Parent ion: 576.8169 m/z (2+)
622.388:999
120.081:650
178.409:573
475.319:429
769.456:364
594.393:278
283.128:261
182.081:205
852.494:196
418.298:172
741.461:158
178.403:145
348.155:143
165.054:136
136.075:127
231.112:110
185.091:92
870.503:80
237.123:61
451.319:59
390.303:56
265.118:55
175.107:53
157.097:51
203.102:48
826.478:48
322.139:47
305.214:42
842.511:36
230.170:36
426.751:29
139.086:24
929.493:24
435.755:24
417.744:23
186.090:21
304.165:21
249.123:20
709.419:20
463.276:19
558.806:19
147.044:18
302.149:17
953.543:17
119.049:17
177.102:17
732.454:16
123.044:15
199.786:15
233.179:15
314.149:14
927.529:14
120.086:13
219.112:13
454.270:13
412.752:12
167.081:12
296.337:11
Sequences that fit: {"[TMTpro]-LGFFTTY": 0.99}
Mods: a TMTpro tag on the N-terminus; Molecular formula: C51[13C]7H82N8[15N]2O14; Precursor mass error: +0.4 ppm; Observed mass: 1151.619 Da
Labelled peaks:
622.388:999 <b3>
120.081:650 <immonium F>
178.409:573 <n/a>
475.319:429 <b2>
769.456:364 <b4>
594.393:278 <a3>
283.128:261 <y2>
182.081:205 <y1>
852.494:196 <b5-H2O>
418.298:172 <b1>
741.461:158 <a4>
178.403:145 <n/a>
348.155:143 <n/a>
165.054:136 <n/a>
136.075:127 <immonium Y>
231.112:110 <internal FT-H2O>
185.091:92 <internal TT-H2O>
870.503:80 <b5>
237.123:61 <n/a>
451.319:59 <n/a>
390.303:56 <a1>
265.118:55 <y2-H2O>
175.107:53 <internal TT-CO>
157.097:51 <n/a>
203.102:48 <internal TT>
826.478:48 <n/a>
322.139:47 <n/a>
305.214:42 <intact tag>
842.511:36 <a5>
230.170:36 <n/a>
426.751:29 <n/a>
139.086:24 <n/a>
929.493:24 <n/a>
435.755:24 <n/a>
417.744:23 <n/a>
186.090:21 <n/a>
304.165:21 <n/a>
249.123:20 <internal FT>
709.419:20 <n/a>
463.276:19 <n/a>
558.806:19 <n/a>
147.044:18 <n/a>
302.149:17 <n/a>
953.543:17 <b6-H2O>
119.049:17 <n/a>
177.102:17 <n/a>
732.454:16 <n/a>
123.044:15 <n/a>
199.786:15 <n/a>
233.179:15 <n/a>
314.149:14 <n/a>
927.529:14 <n/a>
120.086:13 <n/a>
219.112:13 <n/a>
454.270:13 <n/a>
412.752:12 <n/a>
167.081:12 <n/a>
296.337:11 <n/a>

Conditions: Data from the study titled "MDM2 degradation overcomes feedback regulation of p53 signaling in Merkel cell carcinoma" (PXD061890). This one is from Homo sapiens. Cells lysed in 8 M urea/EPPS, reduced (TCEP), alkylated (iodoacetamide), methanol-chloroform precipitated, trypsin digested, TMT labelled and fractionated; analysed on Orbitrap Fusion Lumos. Proteolysis was carried out with trypsin. Recorded with HCD fragmentation (instrument: Orbitrap Fusion Lumos).